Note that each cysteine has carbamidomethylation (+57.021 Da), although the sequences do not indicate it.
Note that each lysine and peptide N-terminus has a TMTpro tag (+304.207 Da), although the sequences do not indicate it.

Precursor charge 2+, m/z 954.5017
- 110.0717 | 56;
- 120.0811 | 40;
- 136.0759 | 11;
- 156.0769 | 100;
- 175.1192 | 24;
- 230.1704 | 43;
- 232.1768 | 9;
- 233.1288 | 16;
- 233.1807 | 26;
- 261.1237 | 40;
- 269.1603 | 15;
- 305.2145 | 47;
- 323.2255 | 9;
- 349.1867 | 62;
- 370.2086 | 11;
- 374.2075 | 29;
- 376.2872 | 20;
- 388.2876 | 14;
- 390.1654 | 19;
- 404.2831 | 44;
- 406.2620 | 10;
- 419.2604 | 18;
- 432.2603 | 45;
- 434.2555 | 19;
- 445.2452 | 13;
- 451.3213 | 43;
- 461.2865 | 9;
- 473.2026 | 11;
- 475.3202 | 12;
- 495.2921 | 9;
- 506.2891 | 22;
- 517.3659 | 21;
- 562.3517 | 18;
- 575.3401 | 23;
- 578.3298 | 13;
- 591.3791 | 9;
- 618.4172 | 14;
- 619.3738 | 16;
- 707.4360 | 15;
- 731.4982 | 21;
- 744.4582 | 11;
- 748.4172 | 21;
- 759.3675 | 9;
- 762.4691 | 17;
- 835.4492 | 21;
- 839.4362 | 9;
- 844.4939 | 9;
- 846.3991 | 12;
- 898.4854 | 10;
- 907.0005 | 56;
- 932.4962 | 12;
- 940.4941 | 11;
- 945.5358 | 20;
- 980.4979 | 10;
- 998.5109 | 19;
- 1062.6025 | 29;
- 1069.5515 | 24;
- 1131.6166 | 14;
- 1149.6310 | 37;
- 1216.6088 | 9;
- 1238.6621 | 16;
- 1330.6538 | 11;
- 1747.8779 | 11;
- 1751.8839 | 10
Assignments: {"156.0769": "y1", "269.1603": "y2", "370.2086": "y3", "759.3675": "y6", "846.3991": "y7", "404.2831": "b1", "517.3659": "b2", "618.4172": "b3", "731.4982": "b4", "1062.6025": "b7", "1149.6310": "b8", "1131.6166": "b8-H2O", "376.2872": "a1", "390.1654": "int. PYE", "110.0717": "imm(H)", "136.0759": "imm(Y)", "305.2145": "tag ion"}
Best candidate: VLTLSEDSPYETLH (near certain, 99%)
Modifications: only the fixed ones; Elemental formula: C79[13C]7H135N17[15N]2O29; Monoisotopic mass: 1906.9849 Da; Precursor error: +2.1 ppm; Matched intensity: 34%; Bonds covered: 9 of 13; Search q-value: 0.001; Organism: Homo sapiens

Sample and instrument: Sample details: organism: Homo sapiens; influenza A virus; strain: A549; material: cells; fraction: F14. Proteolysis was carried out with trypsin. Fragmented by HCD.